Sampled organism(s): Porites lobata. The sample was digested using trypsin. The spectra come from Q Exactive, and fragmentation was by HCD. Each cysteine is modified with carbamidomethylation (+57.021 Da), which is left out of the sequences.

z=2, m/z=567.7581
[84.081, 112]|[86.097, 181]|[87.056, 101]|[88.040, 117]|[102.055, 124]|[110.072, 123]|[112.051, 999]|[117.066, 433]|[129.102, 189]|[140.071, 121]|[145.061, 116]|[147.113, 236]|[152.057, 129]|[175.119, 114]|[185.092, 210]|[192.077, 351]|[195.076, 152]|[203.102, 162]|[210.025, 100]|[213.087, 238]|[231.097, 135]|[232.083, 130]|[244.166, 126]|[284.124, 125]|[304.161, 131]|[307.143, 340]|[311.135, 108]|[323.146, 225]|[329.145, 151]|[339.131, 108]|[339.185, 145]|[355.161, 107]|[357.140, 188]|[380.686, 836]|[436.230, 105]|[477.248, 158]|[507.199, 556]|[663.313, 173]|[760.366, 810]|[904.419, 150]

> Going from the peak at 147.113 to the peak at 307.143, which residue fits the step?
The two peaks differ by 160.030; this matches cysteine (C) with carbamidomethylation, residue mass 160.031.

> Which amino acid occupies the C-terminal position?
Lysine, i.e. K.

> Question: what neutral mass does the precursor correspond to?
1133.502 Da = 2 × (m/z − 1.00728).

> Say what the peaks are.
{"immonium K-NH3": 84.081, "a(1)": 102.055, "y(1)-H2O": 129.102, "y(1)": 147.113, "a(2)": 203.102, "b(2)-H2O": 213.087, "b(2)": 231.097, "PGE internal": 284.124, "y(2)": 307.143, "PGEA internal": 355.161, "b(4)-H2O": 357.140, "y(7)++": 380.686, "y(4)": 477.248, "y(6)": 663.313, "y(7)": 760.366, "y(9)": 904.419}

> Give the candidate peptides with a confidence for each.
{"ETGSPGEAVCK": 0.99}